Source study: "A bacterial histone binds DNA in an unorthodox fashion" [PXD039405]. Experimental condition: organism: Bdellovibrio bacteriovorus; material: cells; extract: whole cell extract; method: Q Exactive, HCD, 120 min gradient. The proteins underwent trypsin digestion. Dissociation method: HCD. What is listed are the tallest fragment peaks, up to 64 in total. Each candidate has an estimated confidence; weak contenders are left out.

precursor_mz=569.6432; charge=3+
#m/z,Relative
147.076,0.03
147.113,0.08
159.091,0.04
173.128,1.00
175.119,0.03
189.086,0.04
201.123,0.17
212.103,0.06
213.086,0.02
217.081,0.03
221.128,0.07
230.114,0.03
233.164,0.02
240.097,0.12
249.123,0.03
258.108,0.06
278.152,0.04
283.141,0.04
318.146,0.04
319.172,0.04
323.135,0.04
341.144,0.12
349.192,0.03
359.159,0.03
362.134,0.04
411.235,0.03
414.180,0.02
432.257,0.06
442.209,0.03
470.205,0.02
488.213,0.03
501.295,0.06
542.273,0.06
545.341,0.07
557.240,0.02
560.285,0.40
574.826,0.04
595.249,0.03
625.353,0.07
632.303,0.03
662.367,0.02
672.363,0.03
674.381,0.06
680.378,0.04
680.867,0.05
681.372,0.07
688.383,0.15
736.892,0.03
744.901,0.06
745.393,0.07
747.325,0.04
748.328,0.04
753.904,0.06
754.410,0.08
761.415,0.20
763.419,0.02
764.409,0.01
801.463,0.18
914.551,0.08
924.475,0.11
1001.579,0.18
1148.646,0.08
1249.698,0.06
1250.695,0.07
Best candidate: SIEQTFSIIKPNAMK
Estimated probability: 0.99
Alternatives: none
Formula: C76H127N19O23S | Monoisotopic mass: 1705.9073 Da | Mass error: +0.3 ppm | Intensity explained: 74% | Cleavages seen: 11 of 14 | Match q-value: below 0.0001 | Protein match: Nucleoside diphosphate kinase (ndk, Q6MGU4) | Location: 2-16 | Taxon: Bdellovibrio bacteriovorus | Observed mass: 1705.908 Da | Order not shown by the fragments: S1-I2, E3-Q4, P11-N12
Annotated peaks:
147.113	y1
173.128	a2
201.123	b2
212.103	int PN
221.128	int TF-CO
230.114	int QT
240.097	int EQ-H2O
249.123	int TF
258.108	int EQ
278.152	y2
283.141	int PNA
341.144	int EQT-H2O
349.192	y3
359.159	int EQT
411.235	int KPNA
414.180	int PNAM
501.295	y9²⁺
560.285	y5
574.826	y10²⁺
625.353	y11²⁺
680.378	y12-H2O²⁺
680.867	y12-NH3²⁺
681.372	y12-NH3²⁺ isotope
688.383	y6
744.901	y13-H2O²⁺
745.393	y13-NH3²⁺
753.904	y13²⁺
754.410	y13²⁺ isotope
801.463	y7
914.551	y8
1001.579	y9
1148.646	y10
1249.698	y11
1250.695	y11 isotope